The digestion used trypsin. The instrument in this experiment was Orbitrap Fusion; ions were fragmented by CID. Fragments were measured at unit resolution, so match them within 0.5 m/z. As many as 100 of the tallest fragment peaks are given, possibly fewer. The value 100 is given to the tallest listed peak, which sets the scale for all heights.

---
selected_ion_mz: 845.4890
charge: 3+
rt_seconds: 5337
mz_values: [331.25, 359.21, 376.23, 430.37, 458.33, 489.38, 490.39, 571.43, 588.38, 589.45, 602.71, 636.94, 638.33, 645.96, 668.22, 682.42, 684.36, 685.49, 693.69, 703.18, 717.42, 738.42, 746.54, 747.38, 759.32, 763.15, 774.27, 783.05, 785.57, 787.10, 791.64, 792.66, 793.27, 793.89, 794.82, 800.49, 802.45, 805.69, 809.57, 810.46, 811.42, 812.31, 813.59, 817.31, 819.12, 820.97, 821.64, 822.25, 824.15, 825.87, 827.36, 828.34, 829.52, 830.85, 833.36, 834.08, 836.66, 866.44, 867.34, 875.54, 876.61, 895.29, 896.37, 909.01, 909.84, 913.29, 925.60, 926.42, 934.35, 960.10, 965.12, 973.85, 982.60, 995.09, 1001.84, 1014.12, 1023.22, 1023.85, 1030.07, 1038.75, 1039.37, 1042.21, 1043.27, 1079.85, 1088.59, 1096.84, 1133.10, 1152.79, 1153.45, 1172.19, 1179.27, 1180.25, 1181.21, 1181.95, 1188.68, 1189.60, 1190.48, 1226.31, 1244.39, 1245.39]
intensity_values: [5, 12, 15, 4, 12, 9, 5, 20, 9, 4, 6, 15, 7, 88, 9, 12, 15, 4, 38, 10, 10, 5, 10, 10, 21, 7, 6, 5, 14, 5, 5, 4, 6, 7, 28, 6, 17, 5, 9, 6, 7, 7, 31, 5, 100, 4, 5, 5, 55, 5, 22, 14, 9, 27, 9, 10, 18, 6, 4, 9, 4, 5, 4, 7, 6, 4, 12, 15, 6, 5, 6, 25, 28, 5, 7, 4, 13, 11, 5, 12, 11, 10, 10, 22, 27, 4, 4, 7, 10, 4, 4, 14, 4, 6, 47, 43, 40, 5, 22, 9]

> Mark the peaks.
376.23  y1 +K(+229.16)
489.38  y2 +I
588.38  y3 +V
717.42  y4 +E
645.96  y7++ +SK(+229.16)E
747.38  y9++ +SD
811.42  y10++ +E
875.54  y11++ +Q
926.42  y12++ +T
982.60  y13++ +L
1039.37  y14++ +I
1088.59  y15++ +V
458.33  b2 +(+229.16)-EV
571.43  b3 +I
684.36  b4 +L
785.57  b5 +T
1023.85  b14++
331.25  a1
589.45  y3 M+1
685.49  b4 M+1

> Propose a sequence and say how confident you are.
- (+229.16)-EVILTQESDSK(+229.16)EEVIK(+229.16) (0.99)

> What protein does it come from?
TBC1 domain family member 23 (TBC1D23, Q9NUY8), residues 243 to 258.

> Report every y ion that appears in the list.
y1, y2, y3, y4, y7, y9, y10, y11, y12, y13, y14 and y15.